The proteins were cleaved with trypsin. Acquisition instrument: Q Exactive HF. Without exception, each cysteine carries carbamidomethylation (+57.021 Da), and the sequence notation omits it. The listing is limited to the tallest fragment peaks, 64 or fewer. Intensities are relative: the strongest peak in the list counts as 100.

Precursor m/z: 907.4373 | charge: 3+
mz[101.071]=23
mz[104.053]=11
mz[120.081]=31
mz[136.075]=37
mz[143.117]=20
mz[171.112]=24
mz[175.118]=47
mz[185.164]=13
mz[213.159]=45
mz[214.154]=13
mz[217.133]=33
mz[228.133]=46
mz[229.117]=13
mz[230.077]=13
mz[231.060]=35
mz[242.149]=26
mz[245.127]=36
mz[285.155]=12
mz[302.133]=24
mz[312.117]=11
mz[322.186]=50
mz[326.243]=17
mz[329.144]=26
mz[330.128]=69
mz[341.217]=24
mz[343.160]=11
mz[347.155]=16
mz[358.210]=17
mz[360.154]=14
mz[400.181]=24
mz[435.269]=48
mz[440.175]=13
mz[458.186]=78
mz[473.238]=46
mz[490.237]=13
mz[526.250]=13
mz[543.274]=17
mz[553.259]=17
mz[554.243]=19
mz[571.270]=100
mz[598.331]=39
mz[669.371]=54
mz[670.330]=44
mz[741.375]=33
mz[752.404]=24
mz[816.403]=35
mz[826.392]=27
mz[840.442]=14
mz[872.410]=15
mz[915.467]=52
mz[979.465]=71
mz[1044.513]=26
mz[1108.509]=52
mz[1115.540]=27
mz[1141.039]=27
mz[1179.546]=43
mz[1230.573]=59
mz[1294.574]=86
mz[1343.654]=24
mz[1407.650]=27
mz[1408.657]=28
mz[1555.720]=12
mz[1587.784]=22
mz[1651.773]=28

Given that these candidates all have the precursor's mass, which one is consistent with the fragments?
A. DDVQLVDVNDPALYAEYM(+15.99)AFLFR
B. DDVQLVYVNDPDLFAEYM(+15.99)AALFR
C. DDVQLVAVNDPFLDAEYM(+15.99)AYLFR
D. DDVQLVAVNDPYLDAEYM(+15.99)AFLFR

C.

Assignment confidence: 0.99
Fragment assignments: 101.071 Imm-Q, 104.053 Imm-M, 120.081 Imm-F, 136.075 Imm-Y, 143.117 internal VA-CO, 171.112 internal VA, 175.118 y1, 185.164 internal LV-CO, 213.159 internal LV, 214.154 internal QL-CO, 217.133 internal PF-CO, 228.133 internal VQ, 229.117 internal LD, 230.077 internal ND, 231.060 b2, 242.149 internal QL, 245.127 internal PF, 285.155 internal AVN, 302.133 a3, 312.117 b3-H2O, 322.186 y2, 329.144 internal VND, 330.128 b3, 341.217 internal VQL, 343.160 internal DVQ, 358.210 internal PFL, 360.154 internal DPF, 400.181 internal AVND, 435.269 y3, 440.175 b4-H2O, 458.186 b4, 473.238 internal DPFL, 490.237 y7(2+), 543.274 a5, 553.259 b5-H2O, 554.243 b5-NH3, 571.270 b5, 598.331 y4, 669.371 y5, 741.375 b7, 752.404 y6-CH4SO, 816.403 y6, 826.392 y13(2+), 840.442 b8, 915.467 y7-CH4SO, 979.465 y7, 1044.513 y8-CH4SO, 1108.509 y8, 1179.546 y9, 1230.573 y10-CH4SO, 1294.574 y10, 1343.654 y11-CH4SO, 1407.650 y11, 1408.657 y11+i, 1587.784 y13-CH4SO, 1651.773 y13